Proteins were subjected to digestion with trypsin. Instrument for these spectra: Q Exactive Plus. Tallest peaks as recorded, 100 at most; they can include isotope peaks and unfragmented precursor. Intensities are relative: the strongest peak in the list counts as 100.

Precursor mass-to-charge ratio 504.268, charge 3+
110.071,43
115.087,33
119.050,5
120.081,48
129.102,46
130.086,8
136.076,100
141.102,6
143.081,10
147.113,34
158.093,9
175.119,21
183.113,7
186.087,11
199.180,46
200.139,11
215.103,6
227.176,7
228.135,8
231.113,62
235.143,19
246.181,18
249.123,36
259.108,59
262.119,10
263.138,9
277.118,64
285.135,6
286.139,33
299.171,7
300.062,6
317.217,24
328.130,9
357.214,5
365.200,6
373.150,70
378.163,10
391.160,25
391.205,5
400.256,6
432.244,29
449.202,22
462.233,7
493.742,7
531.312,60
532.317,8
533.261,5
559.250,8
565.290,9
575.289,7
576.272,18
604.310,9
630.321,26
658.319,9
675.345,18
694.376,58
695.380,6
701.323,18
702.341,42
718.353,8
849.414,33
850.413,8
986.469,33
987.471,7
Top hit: [Carbamyl]-VKDFANVYVDAVK
Match confidence: 75%
Observed mass: 1509.782 Da
What each peak is: y1 147.11, y2 246.18, y3 317.22, y4 432.24, y5 531.31, y6 694.38, b1 143.08, b5 604.31, b6 718.35, y1-18 129.10, y1-17 130.09, b6-17 701.32, a1 115.09, int VDA 286.14, int YVD 378.16, int YVDA 449.20, int KDFA 462.23, imm(F) 120.08, imm(Y) 136.08, y5 13C 532.32, y6 13C 695.38